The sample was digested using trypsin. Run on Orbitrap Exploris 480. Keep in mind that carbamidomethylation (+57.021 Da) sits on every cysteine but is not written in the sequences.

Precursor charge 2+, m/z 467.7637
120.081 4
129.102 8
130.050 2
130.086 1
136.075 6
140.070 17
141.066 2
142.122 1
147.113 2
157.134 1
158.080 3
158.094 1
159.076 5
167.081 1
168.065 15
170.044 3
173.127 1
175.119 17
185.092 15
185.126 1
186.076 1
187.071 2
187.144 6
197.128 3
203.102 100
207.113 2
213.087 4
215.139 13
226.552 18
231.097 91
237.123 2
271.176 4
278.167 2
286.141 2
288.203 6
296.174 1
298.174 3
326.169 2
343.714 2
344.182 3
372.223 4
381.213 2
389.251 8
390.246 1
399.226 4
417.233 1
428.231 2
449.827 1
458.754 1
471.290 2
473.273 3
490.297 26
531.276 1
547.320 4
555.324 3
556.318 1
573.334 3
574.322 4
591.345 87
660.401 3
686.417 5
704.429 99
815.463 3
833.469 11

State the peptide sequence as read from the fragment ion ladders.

Precursor: m/z 467.7637; charge: 2+; neutral mass: 933.513 Da.

Reading from the C-terminal end, the y series starts at water plus a proton (19.018):
y1 175.119: +156.101 = R
y2 288.203: +113.084 = L/I
y3 389.251: +101.048 = T
y4 490.297: +101.046 = T
y5 591.345: +101.048 = T
y6 704.429: +113.084 = L/I
y7 833.469: +129.040 = E
Subtracting the last y ion from MH+: 101.05 = T

b series, read from the N-terminus, starting from a proton (1.007):
b2 231.097: +230.090 = a gap that fits E + T, or M + V (order open)
b3 344.182: +113.085 = L/I

Assigned peptide TEITTTLR, theoretical mass 933.513 Da. The mass differences alone cannot distinguish L from I.

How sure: very strong
Ions assigned: 175.119 -> y1 +R, 288.203 -> y2 +L, 389.251 -> y3 +T, 490.297 -> y4 +T, 591.345 -> y5 +T, 296.174 -> y5^2, 704.429 -> y6 +I, 833.469 -> y7 +E, 417.233 -> y7^2, 231.097 -> b2 +TE, 344.182 -> b3 +I, 158.094 -> y1-NH3, 271.176 -> y2-NH3, 372.223 -> y3-NH3, 473.273 -> y4-NH3, 573.334 -> y5-H2O, 574.322 -> y5-NH3, 686.417 -> y6-H2O, 343.714 -> y6-H2O^2, 815.463 -> y7-H2O, 213.087 -> b2-H2O, 326.169 -> b3-H2O, 203.102 -> a2, 458.754 -> p-H2O^2, 187.144 -> internal-IT-CO, 197.128 -> internal-IT-H2O, 215.139 -> internal-IT